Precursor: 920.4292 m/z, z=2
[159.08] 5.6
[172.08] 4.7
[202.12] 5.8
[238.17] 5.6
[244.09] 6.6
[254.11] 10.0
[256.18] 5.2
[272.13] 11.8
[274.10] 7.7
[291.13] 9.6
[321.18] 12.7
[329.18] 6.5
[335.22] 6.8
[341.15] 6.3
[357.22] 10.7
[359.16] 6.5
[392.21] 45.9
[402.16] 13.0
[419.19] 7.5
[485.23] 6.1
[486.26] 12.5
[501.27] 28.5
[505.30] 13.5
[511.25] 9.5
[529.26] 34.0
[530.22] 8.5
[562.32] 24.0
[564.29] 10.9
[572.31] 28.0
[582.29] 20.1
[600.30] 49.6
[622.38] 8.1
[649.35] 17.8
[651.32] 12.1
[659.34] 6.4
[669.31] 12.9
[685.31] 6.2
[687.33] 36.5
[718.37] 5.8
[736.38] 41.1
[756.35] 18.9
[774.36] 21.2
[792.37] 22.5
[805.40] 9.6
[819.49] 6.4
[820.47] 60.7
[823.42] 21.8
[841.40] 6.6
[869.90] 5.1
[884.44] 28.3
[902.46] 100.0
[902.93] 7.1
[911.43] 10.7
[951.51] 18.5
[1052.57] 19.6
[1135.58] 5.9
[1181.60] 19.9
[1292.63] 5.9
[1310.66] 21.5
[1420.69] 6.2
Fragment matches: y2 (256.18), y3 (357.22), y4 (486.26), y5 (622.38), y7 (820.47), y8 (951.51), y9 (1052.57), y10 (1181.60), y11 (1310.66), y14²⁺ (841.40), y15²⁺ (869.90), b2 (159.08), b3 (274.10), b4 (402.16), b5 (530.22), y2-H2O (238.17), y11-H2O (1292.63), y12-H2O (1420.69), p-H2O²⁺ (911.43), PTK(+8.01) internal (335.22)
Top hit: TGDQQEETMPTK(+8.01)ETTK(+8.01), probability 90%
Formula: C61[13C]12H122N16[15N]4O32S
Theoretical neutral mass: 1838.8539 Da
Precursor error: -5.4 ppm
Matched intensity: 26%
Source protein: Mitotic checkpoint serine/threonine-protein kinase BUB1 beta (BUB1B, O60566)
Location: 464-479
Taxon: Homo sapiens
Observed mass: 1838.844 Da
Order not fixed by the main ion series: P10-T11, T15-K16

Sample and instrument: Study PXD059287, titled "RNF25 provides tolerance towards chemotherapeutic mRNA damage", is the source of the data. Sample from Homo sapiens. Experimental condition: strain: HAP1; material: cells; dose: 5 µM; time: 4 hours; extract: diGly (ubiquitin remnant) peptide enrichment. Cleavage enzyme: trypsin. MS/MS on Q Exactive Plus, fragmentation by HCD.